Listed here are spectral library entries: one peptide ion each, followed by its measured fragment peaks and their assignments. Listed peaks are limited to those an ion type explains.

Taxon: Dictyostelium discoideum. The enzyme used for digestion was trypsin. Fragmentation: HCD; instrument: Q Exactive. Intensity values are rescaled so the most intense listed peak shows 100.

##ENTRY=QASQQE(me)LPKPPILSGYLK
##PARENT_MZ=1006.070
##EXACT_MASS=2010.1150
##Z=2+
147.113   8 "y1+"
182.094   6 "b2-H2O+"
183.077   4 "b2-NH3+"
198.088   4 "internal SQ-H2O"
200.104   12 "b2+"
216.098   13 "internal SQ"
226.156   15 "internal PK"
257.125   3 "internal QQ"
260.198   10 "y2+"
269.125   10 "b3-H2O+"
287.136   9 "b3+"
308.198   9 "internal PPI"
344.158   11 "internal SQQ"
397.184   8 "b4-H2O+"
398.168   12 "b4-NH3+"
415.197   15 "b4+"
421.281   10 "internal PPIL"
423.261   3 "y3+"
480.283   7 "y4+"
487.217   8 "internal SQQE(me)"
508.315   3 "internal PPILS"
525.245   8 "b5-H2O+"
526.228   27 "b5-NH3+"
543.256   3 "b5+"
567.317   16 "y5+"
646.433   6 "internal PKPPIL"
668.298   13 "b6-H2O+"
669.286   34 "b6-NH3+"
680.404   12 "y6+"
686.313   12 "b6+"
781.385   11 "b7-H2O+"
799.396   9 "b7+"
862.997   3 "y15++"
969.580   7 "y9-H2O+"
970.580   7 "y9-H2O+ M+1"
987.590   100 "y9+"
997.559   46 "parent-NH3++"
1115.685   4 "y10+"
1212.738   98 "y11+"
1325.814   21 "y12+"
1468.892   12 "y13+"
1469.897   12 "y13+ M+1"
How sure: probable